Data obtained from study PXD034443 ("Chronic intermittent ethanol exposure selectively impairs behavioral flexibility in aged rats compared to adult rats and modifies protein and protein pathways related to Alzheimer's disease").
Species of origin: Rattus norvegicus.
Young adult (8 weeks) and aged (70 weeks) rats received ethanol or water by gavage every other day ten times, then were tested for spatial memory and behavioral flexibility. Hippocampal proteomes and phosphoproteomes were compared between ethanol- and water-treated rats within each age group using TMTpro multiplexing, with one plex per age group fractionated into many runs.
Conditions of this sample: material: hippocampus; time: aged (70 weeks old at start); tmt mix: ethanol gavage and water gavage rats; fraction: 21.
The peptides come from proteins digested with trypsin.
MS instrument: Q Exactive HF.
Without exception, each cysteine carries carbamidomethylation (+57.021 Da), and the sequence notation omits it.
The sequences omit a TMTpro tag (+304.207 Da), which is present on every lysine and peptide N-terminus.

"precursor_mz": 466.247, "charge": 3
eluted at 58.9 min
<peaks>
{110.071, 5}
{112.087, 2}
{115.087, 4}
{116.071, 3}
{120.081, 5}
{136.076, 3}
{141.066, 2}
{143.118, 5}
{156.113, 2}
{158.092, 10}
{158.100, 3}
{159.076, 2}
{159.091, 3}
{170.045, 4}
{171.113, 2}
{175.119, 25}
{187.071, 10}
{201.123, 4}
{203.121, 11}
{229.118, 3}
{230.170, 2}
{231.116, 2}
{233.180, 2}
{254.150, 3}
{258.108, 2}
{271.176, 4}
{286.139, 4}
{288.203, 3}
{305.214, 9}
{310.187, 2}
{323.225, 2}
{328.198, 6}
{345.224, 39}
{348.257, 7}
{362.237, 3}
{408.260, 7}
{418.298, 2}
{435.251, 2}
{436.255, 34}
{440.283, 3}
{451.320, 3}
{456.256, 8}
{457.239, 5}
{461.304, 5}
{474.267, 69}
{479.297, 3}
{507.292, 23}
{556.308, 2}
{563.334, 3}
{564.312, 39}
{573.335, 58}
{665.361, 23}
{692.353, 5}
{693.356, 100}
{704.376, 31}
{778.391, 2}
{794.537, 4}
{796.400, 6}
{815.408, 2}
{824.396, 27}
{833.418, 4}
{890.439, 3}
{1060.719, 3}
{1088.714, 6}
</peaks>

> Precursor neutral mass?
Taking the proton mass 1.00728 off the m/z and then multiplying by 3 gives 1395.719 Da.

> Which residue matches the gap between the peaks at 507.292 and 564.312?
With a residue mass of 57.021, glycine (G) matches the gap of 57.020.

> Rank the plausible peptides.
MAGEMVEGLR
ID confidence: very high, 99%

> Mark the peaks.
112.087 = Imm-R-NH3; 143.118 = internal-GL-CO; 158.092 = y1-NH3; 159.076 = internal-GE-CO; 171.113 = internal-GL; 175.119 = y1; 187.071 = internal-GE; 201.123 = internal-VE-CO; 203.121 = internal-MV-CO; 229.118 = internal-VE; 231.116 = internal-MV; 258.108 = internal-AGE; 271.176 = y2-NH3; 286.139 = internal-VEG; 288.203 = y2; 305.214 = intact tag; 328.198 = y3-NH3; 345.224 = y3; 408.260 = a1; 436.255 = b1; 456.256 = y4-H2O; 457.239 = y4-NH3; 474.267 = y4; 479.297 = a2; 507.292 = b2; 556.308 = y5-NH3; 564.312 = b3; 573.335 = y5; 665.361 = a4; 693.356 = b4; 704.376 = y6; 796.400 = a5; 815.408 = y7-H2O; 824.396 = b5; 833.418 = y7; 890.439 = y8

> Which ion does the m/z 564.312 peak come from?
m/z 564.312 = b3; the first 3 residues (MAG), charge 1+.

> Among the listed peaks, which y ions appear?
y1, y2, y3, y4, y5, y6, y7 and y8.

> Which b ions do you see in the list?
b1, b2, b3, b4 and b5.

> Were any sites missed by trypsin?
None.